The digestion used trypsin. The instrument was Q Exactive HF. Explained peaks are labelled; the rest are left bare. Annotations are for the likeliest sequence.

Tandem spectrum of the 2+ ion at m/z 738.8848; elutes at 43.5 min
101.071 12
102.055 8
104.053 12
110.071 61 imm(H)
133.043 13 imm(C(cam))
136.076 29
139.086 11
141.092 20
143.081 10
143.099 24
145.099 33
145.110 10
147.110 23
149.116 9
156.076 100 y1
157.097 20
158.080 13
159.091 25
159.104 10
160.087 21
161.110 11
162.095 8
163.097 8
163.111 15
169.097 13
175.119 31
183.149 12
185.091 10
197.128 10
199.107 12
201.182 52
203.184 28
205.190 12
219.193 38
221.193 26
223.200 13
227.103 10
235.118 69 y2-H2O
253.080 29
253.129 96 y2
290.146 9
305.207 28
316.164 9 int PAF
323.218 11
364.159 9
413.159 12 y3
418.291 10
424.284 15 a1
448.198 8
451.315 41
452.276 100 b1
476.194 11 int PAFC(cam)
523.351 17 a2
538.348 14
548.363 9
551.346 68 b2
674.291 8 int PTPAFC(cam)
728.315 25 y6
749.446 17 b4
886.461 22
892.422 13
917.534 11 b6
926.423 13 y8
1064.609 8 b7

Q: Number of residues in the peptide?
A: The peptide has 10 residues.

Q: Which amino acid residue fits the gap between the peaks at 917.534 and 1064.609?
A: The observed gap, 147.075, agrees with the residue mass of phenylalanine (F), 147.068.

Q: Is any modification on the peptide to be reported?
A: Yes. To report: an iTRAQ 8-plex tag on the N-terminus and carbamidomethylation on C8.

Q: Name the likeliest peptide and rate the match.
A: (itraq8)-FVPTPAFC(cam)PH - 99%

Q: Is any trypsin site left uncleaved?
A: No missed sites.